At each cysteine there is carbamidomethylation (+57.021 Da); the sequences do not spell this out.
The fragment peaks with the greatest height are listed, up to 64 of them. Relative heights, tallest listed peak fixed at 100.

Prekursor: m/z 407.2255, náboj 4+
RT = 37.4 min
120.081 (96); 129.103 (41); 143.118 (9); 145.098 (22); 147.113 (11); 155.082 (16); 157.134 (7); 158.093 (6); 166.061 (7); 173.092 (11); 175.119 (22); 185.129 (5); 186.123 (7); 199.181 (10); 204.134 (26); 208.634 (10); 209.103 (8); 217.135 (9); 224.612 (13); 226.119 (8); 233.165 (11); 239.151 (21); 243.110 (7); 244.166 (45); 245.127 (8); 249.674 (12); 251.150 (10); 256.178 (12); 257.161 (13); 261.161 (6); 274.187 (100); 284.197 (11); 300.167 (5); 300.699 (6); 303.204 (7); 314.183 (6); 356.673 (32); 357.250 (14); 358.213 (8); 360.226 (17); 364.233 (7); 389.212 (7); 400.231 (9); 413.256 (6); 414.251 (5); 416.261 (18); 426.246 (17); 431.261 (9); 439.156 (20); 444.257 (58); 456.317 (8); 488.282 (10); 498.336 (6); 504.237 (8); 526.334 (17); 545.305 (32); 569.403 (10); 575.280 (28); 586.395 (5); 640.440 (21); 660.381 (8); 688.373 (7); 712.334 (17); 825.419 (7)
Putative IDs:
1) VRTSPFLLHADDVR | near certain, 99%
PTMs: none; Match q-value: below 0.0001; Measured neutral mass: 1624.873 Da; Order not shown by the fragments: V1-R2, T3-S4, P5-F6
Annotated peaks: 175.119 [y1] | 274.187 [y2] | 389.212 [y3] | 504.237 [y4] | 575.280 [y5] | 712.334 [y6] | 356.673 [y6^2] | 825.419 [y7] | 256.178 [b2] | 444.257 [b4] | 688.373 [b6] | 158.093 [y1-17] | 257.161 [y2-17] | 239.151 [b2-17] | 120.081 [b2-17^2] | 426.246 [b4-18] | 416.261 [a4] | 660.381 [a6] | 209.103 [internal HA] | 217.135 [internal PF-28] | 233.165 [internal FL-28] | 245.127 [internal PF] | 251.150 [internal LH] | 261.161 [internal FL] | 358.213 [internal PFL] | 364.233 [internal LLH] | 439.156 [internal HADD]
Likely interfering peptide: GGKIGLFGGAGVGK (3+, m/z 406.57): 147.113 [y1] | 204.134 [y2] | 303.204 [y3] | 360.226 [y4] | 431.261 [y5] | 488.282 [y6] | 526.334 [b6] | 545.305 [y7]

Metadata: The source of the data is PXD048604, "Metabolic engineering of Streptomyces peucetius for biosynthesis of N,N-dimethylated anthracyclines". Sample from Streptomyces peucetius subsp. caesius. Protease: trypsin. The spectra come from Q Exactive HF, and fragmentation was by HCD.